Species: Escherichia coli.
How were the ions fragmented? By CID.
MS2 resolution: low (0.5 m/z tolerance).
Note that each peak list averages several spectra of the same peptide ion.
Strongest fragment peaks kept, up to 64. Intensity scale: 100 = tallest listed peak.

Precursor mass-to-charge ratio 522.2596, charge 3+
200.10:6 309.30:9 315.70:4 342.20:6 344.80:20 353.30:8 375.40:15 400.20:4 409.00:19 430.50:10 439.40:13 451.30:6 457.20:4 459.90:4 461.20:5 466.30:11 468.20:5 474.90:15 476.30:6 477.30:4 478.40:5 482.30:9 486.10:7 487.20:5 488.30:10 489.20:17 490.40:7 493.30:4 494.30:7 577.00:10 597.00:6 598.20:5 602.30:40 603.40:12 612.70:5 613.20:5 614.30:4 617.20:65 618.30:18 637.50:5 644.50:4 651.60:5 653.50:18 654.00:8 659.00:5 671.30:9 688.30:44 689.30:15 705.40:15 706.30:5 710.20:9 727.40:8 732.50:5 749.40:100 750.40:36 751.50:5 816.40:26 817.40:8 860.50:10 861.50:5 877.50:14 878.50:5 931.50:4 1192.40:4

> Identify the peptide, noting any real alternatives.
DPEFQAQFNDLLK (confidence 0.99)

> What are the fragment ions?
y(4)	488.30
y(5)	602.30
y(6)	749.40
y(6)++	375.40
y(7)	877.50
y(7)++	439.40
y(8)++	474.90
b(3)	342.20
b(4)	489.20
b(5)	617.20
b(5)++	309.30
b(6)	688.30
b(6)++	344.80
b(7)	816.40
b(7)++	409.00
b(8)++	482.30
b(10)	1192.40
b(11)++	653.50
b(12)++	710.20
y(8)-NH3	931.50
b(6)-NH3	671.30
a(4)	461.20
b(4) M+1	490.40
y(5) M+1	603.40
b(5) M+1	618.30
b(6) M+1	689.30
y(6) M+1	750.40
b(7) M+1	817.40
y(7) M+1	878.50

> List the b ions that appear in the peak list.
b3, b4, b5, b6, b7, b8, b10, b11 and b12.